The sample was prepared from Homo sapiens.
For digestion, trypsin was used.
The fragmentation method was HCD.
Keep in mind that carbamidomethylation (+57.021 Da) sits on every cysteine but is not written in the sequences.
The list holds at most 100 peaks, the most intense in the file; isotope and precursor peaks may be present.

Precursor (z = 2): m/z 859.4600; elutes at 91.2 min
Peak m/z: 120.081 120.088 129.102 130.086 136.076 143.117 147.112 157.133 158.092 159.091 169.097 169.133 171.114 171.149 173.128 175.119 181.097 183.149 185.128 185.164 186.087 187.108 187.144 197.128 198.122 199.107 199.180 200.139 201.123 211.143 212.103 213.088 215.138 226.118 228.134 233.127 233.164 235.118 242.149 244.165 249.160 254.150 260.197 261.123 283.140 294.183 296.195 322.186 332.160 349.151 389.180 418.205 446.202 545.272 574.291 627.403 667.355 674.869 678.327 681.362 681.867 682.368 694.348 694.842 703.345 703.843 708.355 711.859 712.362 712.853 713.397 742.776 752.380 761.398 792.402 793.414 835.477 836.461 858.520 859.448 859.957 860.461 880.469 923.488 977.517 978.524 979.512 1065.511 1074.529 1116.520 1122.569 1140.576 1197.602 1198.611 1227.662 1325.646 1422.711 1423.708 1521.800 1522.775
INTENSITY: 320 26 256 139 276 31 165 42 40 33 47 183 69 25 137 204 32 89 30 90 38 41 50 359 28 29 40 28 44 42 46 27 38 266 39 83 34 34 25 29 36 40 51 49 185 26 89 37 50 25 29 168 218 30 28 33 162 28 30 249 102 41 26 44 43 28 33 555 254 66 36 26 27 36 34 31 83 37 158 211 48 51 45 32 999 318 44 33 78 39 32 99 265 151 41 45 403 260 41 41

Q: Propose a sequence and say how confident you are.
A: VPVPQGYPGGVPTFFR (prob. 90%)

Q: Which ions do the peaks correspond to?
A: [(120.081, "imm F"), (136.076, "imm Y"), (158.092, "y1-NH3+"), (169.133, "a2+"), (171.114, "int. PT-CO"), (175.119, "y1+"), (181.097, "int. PT-H2O"), (186.087, "int. QG"), (197.128, "b2+"), (198.122, "int. PQ-CO"), (199.107, "int. PT"), (212.103, "int. PGG"), (226.118, "int. PQ"), (233.127, "int. YP-CO"), (254.150, "int. GVP"), (261.123, "int. YP"), (283.140, "int. PQG"), (294.183, "int. PVP"), (296.195, "b3+"), (322.186, "y2+"), (349.151, "int. QGY"), (446.202, "int. PQGY"), (667.355, "y5+"), (703.345, "y13-NH3++"), (703.843, "y13-NH3++ M+1"), (711.859, "y13++"), (712.362, "y13++ M+1"), (752.380, "y14-H2O++"), (761.398, "y14++"), (859.448, "precursor++"), (859.957, "precursor++ M+1"), (860.461, "precursor++ M+2"), (880.469, "y8+"), (977.517, "y9+"), (978.524, "y9+ M+1"), (1122.569, "y10-H2O+"), (1140.576, "y10+"), (1197.602, "y11+"), (1198.611, "y11+ M+1"), (1325.646, "y12+"), (1422.711, "y13+"), (1423.708, "y13+ M+1")]

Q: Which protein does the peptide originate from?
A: Protein strawberry notch homolog 2 (SBNO2, Q9Y2G9), residues 921 to 936.

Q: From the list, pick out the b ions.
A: b2 and b3.